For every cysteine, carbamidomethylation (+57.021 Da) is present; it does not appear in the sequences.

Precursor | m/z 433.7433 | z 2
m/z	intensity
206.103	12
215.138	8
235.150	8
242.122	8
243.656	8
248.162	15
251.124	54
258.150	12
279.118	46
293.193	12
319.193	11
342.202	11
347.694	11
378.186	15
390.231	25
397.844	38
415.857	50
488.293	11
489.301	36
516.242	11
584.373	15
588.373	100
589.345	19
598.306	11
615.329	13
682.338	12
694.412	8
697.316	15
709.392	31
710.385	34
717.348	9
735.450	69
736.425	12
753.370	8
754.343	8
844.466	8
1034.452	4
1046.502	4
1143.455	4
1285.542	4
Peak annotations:
m/z 248.162: y2
m/z 251.124: a2
m/z 279.118: b2
m/z 319.193: y3
m/z 378.186: b3
m/z 390.231: y4
m/z 489.301: y5
m/z 588.373: y6
m/z 735.450: y7
Peptide: MFVVAATK
Reliability: 99%
Mods: none | Molecular formula: C40H67N9O10S | Calculated mass: 865.4732 Da | Precursor mass error: -1.3 ppm | Bond coverage: 6 of 7 | Measured neutral mass: 865.472 Da | Stretches of unproven order: T7-K8

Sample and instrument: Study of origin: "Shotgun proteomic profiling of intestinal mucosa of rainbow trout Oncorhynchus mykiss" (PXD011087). Species of origin: Oncorhynchus mykiss. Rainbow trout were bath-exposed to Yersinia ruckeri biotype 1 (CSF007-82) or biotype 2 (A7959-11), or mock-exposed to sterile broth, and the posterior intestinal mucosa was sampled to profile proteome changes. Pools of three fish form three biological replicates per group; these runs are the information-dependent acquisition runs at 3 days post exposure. Sample conditions: material: posterior intestinal mucosa; treatment: mock exposure (sterile tryptic soya broth); time: 3 days post exposure; extract: FASP tryptic digest. Digested with trypsin. Which instrument? TripleTOF 5600.